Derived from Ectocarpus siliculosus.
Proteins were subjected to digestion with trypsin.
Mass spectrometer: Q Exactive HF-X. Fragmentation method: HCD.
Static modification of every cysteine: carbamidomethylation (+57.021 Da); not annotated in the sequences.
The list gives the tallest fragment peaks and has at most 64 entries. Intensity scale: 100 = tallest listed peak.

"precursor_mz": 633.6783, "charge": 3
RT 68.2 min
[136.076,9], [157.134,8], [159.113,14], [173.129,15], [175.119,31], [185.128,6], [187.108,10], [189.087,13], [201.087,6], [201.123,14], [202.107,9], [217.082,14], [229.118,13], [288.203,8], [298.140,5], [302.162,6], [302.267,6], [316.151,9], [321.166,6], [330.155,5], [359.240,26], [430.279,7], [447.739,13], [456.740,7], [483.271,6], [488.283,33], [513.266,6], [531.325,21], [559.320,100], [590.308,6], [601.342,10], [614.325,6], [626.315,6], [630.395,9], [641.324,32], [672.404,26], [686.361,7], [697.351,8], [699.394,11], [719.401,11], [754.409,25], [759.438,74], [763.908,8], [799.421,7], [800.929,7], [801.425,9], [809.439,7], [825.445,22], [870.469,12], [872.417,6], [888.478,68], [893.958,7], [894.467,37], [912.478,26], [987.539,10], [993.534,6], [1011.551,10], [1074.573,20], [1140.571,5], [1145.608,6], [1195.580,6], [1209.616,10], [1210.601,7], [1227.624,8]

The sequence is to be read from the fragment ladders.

The uncharged mass of the precursor at m/z 633.6783 (3+) is 1898.013 Da.

The y-ion series, read from the C-terminus, with a start of 19.018 (water plus a proton):
y1 175.119: +156.101 = R
y2 288.203: +113.084 = L/I
y3 359.240: +71.037 = A
y4 488.283: +129.043 = E
y5 559.320: +71.037 = A
y6 672.404: +113.084 = L/I
y7 759.438: +87.034 = S
y8 888.478: +129.040 = E
y9 987.539: +99.061 = V
y10 1074.573: +87.034 = S
y11 1145.608: +71.035 = A
Between the last y ion and the whole peptide (MH+): 753.41 = a gap, left open

b ladder (N-terminus first), start = proton (1.007):
b? 513.266: +512.259 = a gap, left open
b? 641.324: +128.058 = Q
b? 754.409: +113.085 = L/I
b? 825.445: +71.036 = A
b? 912.478: +87.033 = S
b? 1011.551: +99.073 = V
b? 1227.624: +216.073 = a gap that fits D + T, or E + S (order open)

That gives <512.259>QLASVESLAEALR; these steps do not settle the rest. L = Leu or Ile.

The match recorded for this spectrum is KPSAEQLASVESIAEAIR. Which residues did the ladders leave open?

KPSAE weighs 512.259, for the gap of 512.259.
Calculated mass 1898.011 Da; observed 1898.013 Da.

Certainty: confident
Peak labels: 157.13 (int(LA-CO)), 159.11 (int(SV-CO)), 173.13 (int(SI-CO)), 175.12 (y1), 185.13 (int(LA)), 187.11 (int(SV)), 189.09 (int(ES-CO)), 201.09 (int(AE)), 201.12 (int(SI)), 217.08 (int(ES)), 229.12 (int(VE)), 288.20 (y2), 298.14 (int(SVE-H2O)), 316.15 (int(SVE)), 321.17 (b6(2+)), 359.24 (y3), 447.74 (b9-H2O(2+)), 456.74 (b9(2+)), 488.28 (y4), 513.27 (b5), 559.32 (y5), 626.32 (int(PSAEQL)), 641.32 (b6), 672.40 (y6), 754.41 (b7), 759.44 (y7), 825.45 (b8), 870.47 (y8-H2O), 888.48 (y8), 894.47 (b9-H2O), 912.48 (b9), 987.54 (y9), 993.53 (b10-H2O), 1011.55 (b10), 1074.57 (y10), 1145.61 (y11), 1209.62 (b12-H2O), 1210.60 (b12-NH3), 1227.62 (b12)